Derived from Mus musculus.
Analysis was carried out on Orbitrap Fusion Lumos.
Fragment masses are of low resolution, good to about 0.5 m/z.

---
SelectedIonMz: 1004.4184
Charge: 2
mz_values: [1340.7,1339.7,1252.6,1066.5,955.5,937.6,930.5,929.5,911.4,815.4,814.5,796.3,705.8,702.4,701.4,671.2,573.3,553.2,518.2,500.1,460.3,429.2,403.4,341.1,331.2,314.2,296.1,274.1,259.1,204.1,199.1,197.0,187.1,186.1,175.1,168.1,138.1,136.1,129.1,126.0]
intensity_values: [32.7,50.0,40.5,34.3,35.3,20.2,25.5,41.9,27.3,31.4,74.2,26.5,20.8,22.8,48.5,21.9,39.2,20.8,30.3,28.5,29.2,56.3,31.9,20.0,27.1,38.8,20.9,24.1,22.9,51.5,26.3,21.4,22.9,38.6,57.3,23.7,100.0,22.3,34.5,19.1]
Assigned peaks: y1 (175.1), b2-H3PO4 (199.1), y2 (274.1), b3-H3PO4 (314.2), y3 (331.2), b4-H3PO4 (429.2), y4 (460.3), b5-H3PO4 (500.1), y5 (573.3), y6 (701.4), y6 M+1 (702.4), y13 2+ (705.8), y7 (814.5), y7 M+1 (815.4), y8-H2O (911.4), y8 (929.5), y8 M+1 (930.5), precursor-H3PO4 2+ (955.5), y9 (1066.5), y11 (1252.6), y12 (1339.7), y12 M+1 (1340.7)
First choice: S(ph)EDDAASGEHDIQIEGVR
Probability: 98%
Modified residues: phosphorylation on S1
Formula: C77H123N24O37P
Explained intensity: 60%
Protein: Synaptic vesicle 2-related protein (Svop, Q8BFT9)
Location: 25-42
Taxon: Mus musculus
Neutral mass: 2006.822 Da